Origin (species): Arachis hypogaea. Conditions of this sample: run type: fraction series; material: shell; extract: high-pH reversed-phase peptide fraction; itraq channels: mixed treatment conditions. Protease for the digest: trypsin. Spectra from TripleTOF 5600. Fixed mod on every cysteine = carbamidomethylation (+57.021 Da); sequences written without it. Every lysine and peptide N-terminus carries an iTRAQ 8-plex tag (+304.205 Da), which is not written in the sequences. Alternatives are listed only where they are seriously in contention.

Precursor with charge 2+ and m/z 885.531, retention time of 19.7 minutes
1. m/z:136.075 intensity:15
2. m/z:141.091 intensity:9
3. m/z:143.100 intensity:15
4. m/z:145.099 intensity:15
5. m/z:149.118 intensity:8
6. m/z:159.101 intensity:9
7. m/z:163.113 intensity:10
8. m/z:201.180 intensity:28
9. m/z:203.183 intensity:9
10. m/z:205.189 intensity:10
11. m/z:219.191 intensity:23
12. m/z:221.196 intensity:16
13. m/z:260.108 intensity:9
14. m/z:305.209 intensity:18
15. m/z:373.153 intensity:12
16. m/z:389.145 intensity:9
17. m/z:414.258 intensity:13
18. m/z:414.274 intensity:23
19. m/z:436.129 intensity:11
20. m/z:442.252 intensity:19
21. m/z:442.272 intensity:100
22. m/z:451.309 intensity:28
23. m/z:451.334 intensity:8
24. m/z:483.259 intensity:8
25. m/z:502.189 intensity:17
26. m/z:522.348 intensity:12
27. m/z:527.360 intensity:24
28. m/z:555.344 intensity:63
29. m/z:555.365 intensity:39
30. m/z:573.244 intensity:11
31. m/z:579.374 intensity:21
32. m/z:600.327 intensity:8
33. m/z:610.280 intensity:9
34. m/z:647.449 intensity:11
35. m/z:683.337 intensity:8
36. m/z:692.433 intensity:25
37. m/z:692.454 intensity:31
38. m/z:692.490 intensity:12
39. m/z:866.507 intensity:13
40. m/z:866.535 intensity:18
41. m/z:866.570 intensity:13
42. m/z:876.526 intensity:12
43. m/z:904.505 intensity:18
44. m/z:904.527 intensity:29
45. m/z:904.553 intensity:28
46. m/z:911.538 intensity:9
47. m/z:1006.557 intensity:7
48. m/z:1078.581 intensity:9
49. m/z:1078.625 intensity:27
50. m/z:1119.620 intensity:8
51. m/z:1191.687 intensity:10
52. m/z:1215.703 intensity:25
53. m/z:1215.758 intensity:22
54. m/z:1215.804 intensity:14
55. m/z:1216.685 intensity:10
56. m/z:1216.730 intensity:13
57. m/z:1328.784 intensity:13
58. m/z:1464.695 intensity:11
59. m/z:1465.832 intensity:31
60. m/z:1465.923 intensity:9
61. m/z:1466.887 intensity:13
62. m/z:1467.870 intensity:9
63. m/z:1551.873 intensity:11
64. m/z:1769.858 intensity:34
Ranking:
* HLPTLPN(+0.98)LGAK 0.98
Modified residues: deamidation on N7
Molecular formula: C67[13C]14H136N20[15N]2O21
Theoretical neutral mass: 1769.0661 Da
Intensity explained: 38%
Cleavages seen: 7 of 10
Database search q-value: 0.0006
Explained peaks: 451.309 [y1], 522.348 [y2], 579.374 [y3], 692.454 [y4], 904.553 [y6], 1215.703 [y9], 1328.784 [y10], 442.272 [b1], 555.365 [b2], 866.535 [b5], 1078.625 [b7], 1191.687 [b8], 414.274 [a1], 527.360 [a2], 876.526 [parent-H2O^2], 305.209 [intact tag]